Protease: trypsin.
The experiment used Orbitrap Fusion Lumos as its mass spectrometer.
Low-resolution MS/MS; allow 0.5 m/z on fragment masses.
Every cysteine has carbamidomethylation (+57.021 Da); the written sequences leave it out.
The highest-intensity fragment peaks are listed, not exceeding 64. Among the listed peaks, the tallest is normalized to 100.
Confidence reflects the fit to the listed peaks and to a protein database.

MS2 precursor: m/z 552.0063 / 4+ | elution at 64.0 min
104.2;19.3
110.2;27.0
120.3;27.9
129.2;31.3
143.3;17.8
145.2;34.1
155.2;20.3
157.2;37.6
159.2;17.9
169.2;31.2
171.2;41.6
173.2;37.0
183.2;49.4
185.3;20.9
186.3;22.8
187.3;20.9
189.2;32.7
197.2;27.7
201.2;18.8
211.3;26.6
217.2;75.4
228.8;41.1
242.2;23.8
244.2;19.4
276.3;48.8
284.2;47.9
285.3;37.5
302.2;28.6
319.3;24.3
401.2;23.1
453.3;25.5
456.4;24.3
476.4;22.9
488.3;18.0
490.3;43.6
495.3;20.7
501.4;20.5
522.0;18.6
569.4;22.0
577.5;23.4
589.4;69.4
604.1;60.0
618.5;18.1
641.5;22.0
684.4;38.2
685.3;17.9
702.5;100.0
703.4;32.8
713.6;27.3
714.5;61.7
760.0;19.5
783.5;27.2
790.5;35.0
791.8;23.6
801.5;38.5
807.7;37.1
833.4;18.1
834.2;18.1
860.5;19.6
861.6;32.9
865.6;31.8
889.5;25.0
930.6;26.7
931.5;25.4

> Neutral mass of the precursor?
Multiplying (m/z − 1.00728) by 4 gives a neutral mass of 2203.996 Da.

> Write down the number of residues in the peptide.
Residue count: 20.

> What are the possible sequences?
TDAGMFDVSHM[+15.9949]TIVDLHGSR
Assignment confidence: strong

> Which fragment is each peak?
217.2 b2; 490.3 y13+++; 228.8 y4++; 684.4 y6; 157.2 y1-H2O; 189.2 a2; 865.6 y15++; 120.3 Imm-F; 783.5 y7; 110.2 Imm-H; 319.3 y3; 456.4 y4; 791.8 y14++; 577.5 y15+++; 569.4 y5; 641.5 y11++; 244.2 y2-H2O; 104.2 Imm-M; 685.3 y6 isotope

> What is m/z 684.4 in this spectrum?
At m/z 684.4: y6, corresponding to the last 6 residues (DLHGSR), charge 1+.

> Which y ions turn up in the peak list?
y3, y4, y5, y6, y7, y11, y13, y14 and y15.